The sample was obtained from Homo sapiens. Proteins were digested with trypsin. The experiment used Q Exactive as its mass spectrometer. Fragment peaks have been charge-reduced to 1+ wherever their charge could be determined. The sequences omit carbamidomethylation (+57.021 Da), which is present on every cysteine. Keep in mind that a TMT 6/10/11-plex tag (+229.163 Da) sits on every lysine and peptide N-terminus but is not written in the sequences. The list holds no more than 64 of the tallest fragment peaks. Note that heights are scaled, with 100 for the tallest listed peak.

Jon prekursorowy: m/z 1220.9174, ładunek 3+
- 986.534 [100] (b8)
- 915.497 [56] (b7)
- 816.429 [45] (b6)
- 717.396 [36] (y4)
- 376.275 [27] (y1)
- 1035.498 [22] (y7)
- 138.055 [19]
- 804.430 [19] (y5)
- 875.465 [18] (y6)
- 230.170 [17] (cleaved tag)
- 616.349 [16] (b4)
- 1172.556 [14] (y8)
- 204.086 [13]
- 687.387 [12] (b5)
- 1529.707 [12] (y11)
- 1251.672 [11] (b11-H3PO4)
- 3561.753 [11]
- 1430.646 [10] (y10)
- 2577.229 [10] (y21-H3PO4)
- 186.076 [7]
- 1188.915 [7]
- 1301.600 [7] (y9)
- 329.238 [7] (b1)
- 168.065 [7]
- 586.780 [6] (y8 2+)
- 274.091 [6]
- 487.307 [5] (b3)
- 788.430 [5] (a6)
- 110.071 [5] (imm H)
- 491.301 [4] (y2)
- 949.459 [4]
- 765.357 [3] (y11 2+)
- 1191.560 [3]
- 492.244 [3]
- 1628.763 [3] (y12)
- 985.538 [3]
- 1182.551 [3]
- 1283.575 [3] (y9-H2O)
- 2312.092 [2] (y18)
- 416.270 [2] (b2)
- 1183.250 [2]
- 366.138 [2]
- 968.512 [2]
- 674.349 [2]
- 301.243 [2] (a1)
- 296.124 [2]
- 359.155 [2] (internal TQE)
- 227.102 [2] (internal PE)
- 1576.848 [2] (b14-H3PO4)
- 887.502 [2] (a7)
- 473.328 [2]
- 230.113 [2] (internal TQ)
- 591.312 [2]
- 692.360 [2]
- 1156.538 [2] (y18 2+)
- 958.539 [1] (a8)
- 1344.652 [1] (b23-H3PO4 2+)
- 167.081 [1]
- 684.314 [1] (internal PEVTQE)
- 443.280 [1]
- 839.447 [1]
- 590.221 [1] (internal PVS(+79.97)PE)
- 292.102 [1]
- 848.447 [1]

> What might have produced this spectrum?
VSAEAEVAPVS(+79.97)PEVTQEVVEEHCASPEDK
Confidence: high

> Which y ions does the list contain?
y1, y2, y4, y5, y6, y7, y8, y9, y10, y11, y12 and y18.

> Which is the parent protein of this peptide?
Microtubule-associated protein 1B (MAP1B, P46821), residues 1288 to 1316.

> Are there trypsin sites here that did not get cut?
No missed sites.

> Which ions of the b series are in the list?
b1, b2, b3, b4, b5, b6, b7 and b8.